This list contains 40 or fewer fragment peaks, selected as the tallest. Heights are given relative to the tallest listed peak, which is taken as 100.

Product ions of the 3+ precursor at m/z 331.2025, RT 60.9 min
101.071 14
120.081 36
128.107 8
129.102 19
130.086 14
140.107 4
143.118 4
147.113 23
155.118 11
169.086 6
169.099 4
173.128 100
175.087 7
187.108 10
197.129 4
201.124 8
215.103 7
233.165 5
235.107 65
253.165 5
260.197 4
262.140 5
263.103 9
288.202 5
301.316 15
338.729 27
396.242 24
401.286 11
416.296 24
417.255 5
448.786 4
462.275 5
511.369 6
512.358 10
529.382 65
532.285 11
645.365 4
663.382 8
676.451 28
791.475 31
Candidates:
#1 TVDFIRLK, near certain, 99%
Mods: none | Theoretical neutral mass: 990.5862 Da | Intensity explained: 80% | Cleavages seen: 6 of 7 | Protein's organism: Mus musculus | Precursor neutral mass: 990.586 Da
Ions assigned: 147.113 (y1) | 260.197 (y2) | 416.296 (y3) | 529.382 (y4) | 676.451 (y5) | 338.729 (y5(2+)) | 791.475 (y6) | 396.242 (y6(2+)) | 201.124 (b2) | 129.102 (y1-H2O) | 130.086 (y1-NH3) | 511.369 (y4-H2O) | 512.358 (y4-NH3) | 173.128 (a2) | 187.108 (internal-VD-CO) | 215.103 (internal-VD) | 235.107 (internal-DF-CO) | 263.103 (internal-DF) | 532.285 (internal-DFIR) | 120.081 (imm. F)

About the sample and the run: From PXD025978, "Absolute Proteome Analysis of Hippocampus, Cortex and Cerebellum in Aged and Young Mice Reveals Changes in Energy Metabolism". organism=Mus musculus. Sample details: strain: C57BL/10J; extract: SDS lysate, MED FASP LysC and trypsin digest. Cleavage enzyme: trypsin. Fragmentation by HCD; spectra measured on Q Exactive HF.